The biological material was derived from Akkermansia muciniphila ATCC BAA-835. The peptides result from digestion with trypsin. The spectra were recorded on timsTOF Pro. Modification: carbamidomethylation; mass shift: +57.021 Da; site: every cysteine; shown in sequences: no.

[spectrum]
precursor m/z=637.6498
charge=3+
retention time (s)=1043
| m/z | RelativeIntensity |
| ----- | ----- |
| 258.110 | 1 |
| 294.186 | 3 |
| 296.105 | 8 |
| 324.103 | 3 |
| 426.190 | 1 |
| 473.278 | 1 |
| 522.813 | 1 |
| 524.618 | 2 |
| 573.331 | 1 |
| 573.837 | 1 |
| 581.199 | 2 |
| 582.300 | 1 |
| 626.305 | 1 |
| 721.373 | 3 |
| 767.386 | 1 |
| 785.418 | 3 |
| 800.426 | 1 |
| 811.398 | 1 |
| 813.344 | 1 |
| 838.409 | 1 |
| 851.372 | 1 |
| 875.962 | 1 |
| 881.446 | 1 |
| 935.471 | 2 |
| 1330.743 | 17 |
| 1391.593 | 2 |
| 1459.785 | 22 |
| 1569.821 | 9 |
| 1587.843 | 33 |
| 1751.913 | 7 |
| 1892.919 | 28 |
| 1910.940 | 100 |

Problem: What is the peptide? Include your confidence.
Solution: CYQEGQTVRPGDLLFK (confident, 99%)

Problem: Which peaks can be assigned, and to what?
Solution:
m/z 1910.940: parent
m/z 1587.843: y14
m/z 1459.785: y13
m/z 1330.743: y12
m/z 1569.821: y14-H2O
m/z 296.105: a2
m/z 324.103: b2
m/z 785.418: y14-H2O^2+
m/z 294.186: y2
m/z 581.199: b4
m/z 1391.593: b12
m/z 258.110: int(QE)
m/z 875.962: y15^2+
m/z 573.837: y10^2+ iso1
m/z 473.278: y8^2+
m/z 522.813: y9^2+
m/z 573.331: y10^2+

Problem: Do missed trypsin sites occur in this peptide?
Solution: No, none.

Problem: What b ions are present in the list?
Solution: b2, b4 and b12.

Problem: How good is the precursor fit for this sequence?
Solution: By calculation the m/z is 637.6525, which means an error of -4.2 ppm.

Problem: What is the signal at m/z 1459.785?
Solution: The annotation at m/z 1459.785 is y13, which stands for the last 13 residues (EGQTVRPGDLLFK), charge 1+.